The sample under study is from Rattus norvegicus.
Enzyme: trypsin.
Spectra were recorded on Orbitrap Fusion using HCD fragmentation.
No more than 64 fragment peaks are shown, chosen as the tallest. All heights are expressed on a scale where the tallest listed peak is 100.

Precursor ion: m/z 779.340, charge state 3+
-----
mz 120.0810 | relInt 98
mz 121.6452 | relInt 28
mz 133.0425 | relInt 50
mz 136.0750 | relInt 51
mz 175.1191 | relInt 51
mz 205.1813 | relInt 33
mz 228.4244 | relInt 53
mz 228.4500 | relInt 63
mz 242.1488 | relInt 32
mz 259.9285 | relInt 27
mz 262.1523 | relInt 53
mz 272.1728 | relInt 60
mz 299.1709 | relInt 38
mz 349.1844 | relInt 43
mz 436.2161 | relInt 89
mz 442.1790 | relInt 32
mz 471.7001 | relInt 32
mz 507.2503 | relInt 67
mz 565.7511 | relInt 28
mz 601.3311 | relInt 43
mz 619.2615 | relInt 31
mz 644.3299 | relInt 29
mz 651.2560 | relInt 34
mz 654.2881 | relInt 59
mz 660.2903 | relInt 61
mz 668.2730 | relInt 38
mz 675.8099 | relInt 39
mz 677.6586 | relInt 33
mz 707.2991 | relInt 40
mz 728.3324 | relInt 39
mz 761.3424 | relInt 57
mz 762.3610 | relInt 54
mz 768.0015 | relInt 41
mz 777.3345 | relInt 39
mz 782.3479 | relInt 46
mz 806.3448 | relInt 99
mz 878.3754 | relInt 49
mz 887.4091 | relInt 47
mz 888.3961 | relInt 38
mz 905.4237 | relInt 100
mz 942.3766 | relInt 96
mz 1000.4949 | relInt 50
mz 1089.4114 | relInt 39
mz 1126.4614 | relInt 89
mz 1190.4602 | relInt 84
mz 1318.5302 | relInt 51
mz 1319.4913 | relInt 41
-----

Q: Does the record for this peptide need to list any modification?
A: Yes, the peptide has carbamidomethylation on C4, oxidation on M12, carbamidomethylation on C13 and oxidation on M15.

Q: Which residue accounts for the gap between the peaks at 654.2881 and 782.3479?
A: The gap equals 128.0598 and corresponds to glutamine (Q), which has a residue mass of 128.0586.

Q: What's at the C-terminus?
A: R (arginine).

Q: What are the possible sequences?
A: QGLC(+57.02)FAEVLQTM(+15.99)C(+57.02)QM(+15.99)ASSSR
Confidence: 99%

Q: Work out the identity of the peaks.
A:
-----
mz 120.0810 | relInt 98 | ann Imm-F
mz 121.6452 | relInt 28 | ann ?
mz 133.0425 | relInt 50 | ann Imm-C(cam)
mz 136.0750 | relInt 51 | ann ?
mz 175.1191 | relInt 51 | ann y1
mz 205.1813 | relInt 33 | ann ?
mz 228.4244 | relInt 53 | ann ?
mz 228.4500 | relInt 63 | ann ?
mz 242.1488 | relInt 32 | ann internal-LQ
mz 259.9285 | relInt 27 | ann ?
mz 262.1523 | relInt 53 | ann y2
mz 272.1728 | relInt 60 | ann ?
mz 299.1709 | relInt 38 | ann b3
mz 349.1844 | relInt 43 | ann y3
mz 436.2161 | relInt 89 | ann y4
mz 442.1790 | relInt 32 | ann b4-NH3
mz 471.7001 | relInt 32 | ann y8++
mz 507.2503 | relInt 67 | ann y5
mz 565.7511 | relInt 28 | ann ?
mz 601.3311 | relInt 43 | ann ?
mz 619.2615 | relInt 31 | ann ?
mz 644.3299 | relInt 29 | ann ?
mz 651.2560 | relInt 34 | ann y11-NH3++
mz 654.2881 | relInt 59 | ann y6
mz 660.2903 | relInt 61 | ann b6-NH3
mz 668.2730 | relInt 38 | ann ?
mz 675.8099 | relInt 39 | ann ?
mz 677.6586 | relInt 33 | ann ?
mz 707.2991 | relInt 40 | ann y12-H2O++
mz 728.3324 | relInt 39 | ann ?
mz 761.3424 | relInt 57 | ann ?
mz 762.3610 | relInt 54 | ann ?
mz 768.0015 | relInt 41 | ann ?
mz 777.3345 | relInt 39 | ann ?
mz 782.3479 | relInt 46 | ann y7
mz 806.3448 | relInt 99 | ann b7
mz 878.3754 | relInt 49 | ann y8-CH4SO
mz 887.4091 | relInt 47 | ann b8-H2O
mz 888.3961 | relInt 38 | ann b8-NH3
mz 905.4237 | relInt 100 | ann b8
mz 942.3766 | relInt 96 | ann y8
mz 1000.4949 | relInt 50 | ann b9-H2O
mz 1089.4114 | relInt 39 | ann y9
mz 1126.4614 | relInt 89 | ann y10-CH4SO
mz 1190.4602 | relInt 84 | ann y10
mz 1318.5302 | relInt 51 | ann y11
mz 1319.4913 | relInt 41 | ann ?
-----

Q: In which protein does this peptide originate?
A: Fibrillin-2 (Fbn2, F1M5Q4), residues 2376 to 2395.

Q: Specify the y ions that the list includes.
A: y1, y2, y3, y4, y5, y6, y7, y8, y9, y10 and y11.

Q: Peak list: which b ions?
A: b3, b7 and b8.

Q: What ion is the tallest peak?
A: The peak at m/z 905.4237 is the ion b8, which here means the first 8 residues (QGLCFAEV), charge 1+.